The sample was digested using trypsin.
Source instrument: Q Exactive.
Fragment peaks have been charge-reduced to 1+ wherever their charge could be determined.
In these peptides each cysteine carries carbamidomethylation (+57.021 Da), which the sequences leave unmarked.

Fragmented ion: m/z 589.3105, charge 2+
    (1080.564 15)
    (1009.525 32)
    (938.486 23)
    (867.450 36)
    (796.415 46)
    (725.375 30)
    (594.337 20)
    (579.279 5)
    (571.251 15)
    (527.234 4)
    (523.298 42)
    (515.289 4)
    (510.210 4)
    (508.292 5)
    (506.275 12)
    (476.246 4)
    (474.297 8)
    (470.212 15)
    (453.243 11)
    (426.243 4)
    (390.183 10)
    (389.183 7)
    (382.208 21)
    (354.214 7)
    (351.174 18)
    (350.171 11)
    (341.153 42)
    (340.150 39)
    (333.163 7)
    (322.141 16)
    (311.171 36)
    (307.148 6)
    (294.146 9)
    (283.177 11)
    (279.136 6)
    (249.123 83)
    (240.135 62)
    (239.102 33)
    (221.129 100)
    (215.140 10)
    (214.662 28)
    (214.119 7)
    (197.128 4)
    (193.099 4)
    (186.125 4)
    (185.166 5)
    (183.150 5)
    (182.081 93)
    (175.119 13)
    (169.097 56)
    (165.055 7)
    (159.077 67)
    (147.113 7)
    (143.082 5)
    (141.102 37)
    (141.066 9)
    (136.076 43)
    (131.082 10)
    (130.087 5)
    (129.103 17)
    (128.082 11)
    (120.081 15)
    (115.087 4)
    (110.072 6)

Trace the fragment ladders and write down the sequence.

With m/z 589.3105 and charge 2+, the precursor has a neutral mass of 1176.606 Da.

In the y series, reading runs from the C-terminus and begins at water plus a proton (19.018):
y1 175.119: +156.101 = R
y? 426.243: +251.124 = a gap, left open
y? 523.298: +97.055 = P
y? 594.337: +71.039 = A
y? 725.375: +131.038 = M
y? 796.415: +71.040 = A
y? 867.450: +71.035 = A
y? 938.486: +71.036 = A
y? 1009.525: +71.039 = A
y? 1080.564: +71.039 = A
End of the y ladder to MH+: 97.05 = P

From the N-terminus, the b series, with one proton (1.007) as its origin:
b2 169.097: +168.090 = perhaps A + P (order unknown)
b3 240.135: +71.038 = A
b4 311.171: +71.036 = A
b5 382.208: +71.037 = A
b6 453.243: +71.035 = A

Sequence with mass gaps: PAAAAAMAP[gap 251.124]R.

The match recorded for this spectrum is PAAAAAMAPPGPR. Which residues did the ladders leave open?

Gap 251.124 -> PGP (251.127)
Its calculated mass is 1176.607 Da, and the precursor gives 1176.606.

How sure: 99%
Peak assignments: 175.119 -> y1; 426.243 -> y4; 523.298 -> y5; 594.337 -> y6; 725.375 -> y7; 796.415 -> y8; 867.450 -> y9; 938.486 -> y10; 1009.525 -> y11; 1080.564 -> y12; 169.097 -> b2; 240.135 -> b3; 311.171 -> b4; 382.208 -> b5; 453.243 -> b6; 506.275 -> y5-NH3; 141.102 -> a2; 283.177 -> a4; 354.214 -> a5; 214.119 -> int. AAA